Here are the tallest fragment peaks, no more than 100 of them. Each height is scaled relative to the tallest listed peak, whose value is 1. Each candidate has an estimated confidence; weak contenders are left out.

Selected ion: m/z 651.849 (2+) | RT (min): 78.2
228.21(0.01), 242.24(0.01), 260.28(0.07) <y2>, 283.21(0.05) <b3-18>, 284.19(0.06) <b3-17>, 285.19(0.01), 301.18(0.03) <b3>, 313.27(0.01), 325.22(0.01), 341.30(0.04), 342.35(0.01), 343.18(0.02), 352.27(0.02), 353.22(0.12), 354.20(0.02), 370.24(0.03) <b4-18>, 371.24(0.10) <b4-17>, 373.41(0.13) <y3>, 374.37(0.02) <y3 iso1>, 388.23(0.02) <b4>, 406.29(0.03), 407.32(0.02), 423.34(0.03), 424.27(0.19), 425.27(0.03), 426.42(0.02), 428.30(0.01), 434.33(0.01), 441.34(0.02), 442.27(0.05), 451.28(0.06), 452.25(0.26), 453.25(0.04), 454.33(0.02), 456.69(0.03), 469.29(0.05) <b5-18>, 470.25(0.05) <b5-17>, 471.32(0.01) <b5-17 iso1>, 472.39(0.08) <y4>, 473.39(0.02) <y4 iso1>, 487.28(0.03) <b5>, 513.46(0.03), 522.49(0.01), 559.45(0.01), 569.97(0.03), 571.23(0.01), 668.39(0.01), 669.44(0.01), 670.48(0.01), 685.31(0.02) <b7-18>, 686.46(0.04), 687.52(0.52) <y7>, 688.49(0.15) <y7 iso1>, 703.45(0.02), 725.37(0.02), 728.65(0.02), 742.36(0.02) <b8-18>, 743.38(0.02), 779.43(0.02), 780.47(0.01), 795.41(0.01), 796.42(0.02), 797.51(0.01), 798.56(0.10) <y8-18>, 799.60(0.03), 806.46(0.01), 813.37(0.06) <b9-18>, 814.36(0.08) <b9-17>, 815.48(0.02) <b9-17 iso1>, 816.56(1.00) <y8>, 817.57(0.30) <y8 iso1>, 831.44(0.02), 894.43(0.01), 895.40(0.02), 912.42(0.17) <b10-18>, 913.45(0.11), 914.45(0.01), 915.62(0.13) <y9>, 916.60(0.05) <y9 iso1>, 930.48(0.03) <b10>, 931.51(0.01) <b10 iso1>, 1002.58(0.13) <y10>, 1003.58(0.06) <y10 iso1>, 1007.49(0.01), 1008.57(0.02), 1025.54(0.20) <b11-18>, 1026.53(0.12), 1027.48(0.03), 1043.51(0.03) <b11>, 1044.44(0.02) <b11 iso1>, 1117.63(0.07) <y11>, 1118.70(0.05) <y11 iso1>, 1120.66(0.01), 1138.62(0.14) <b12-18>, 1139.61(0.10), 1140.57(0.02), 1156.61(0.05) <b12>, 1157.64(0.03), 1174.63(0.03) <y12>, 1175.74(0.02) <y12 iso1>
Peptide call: QGDSVESGAVLIK (very high, 99%)
Modifications: none
Intensity explained: 68%
Bond coverage: 10 of 12
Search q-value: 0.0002
Observed mass: 1301.683 Da
Residues whose order the peaks leave open: S7-A9

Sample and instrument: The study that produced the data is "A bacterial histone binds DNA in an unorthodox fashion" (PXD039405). Sample details: organism: Bdellovibrio bacteriovorus; material: cells; extract: sucrose gradient top fraction (soluble cytosolic proteins); method: LTQ Orbitrap Velos, CID, 120 min stepped gradient. Proteins were digested with trypsin. Ions fragmented via CID. Fragment masses are of low resolution, good to about 0.5 m/z.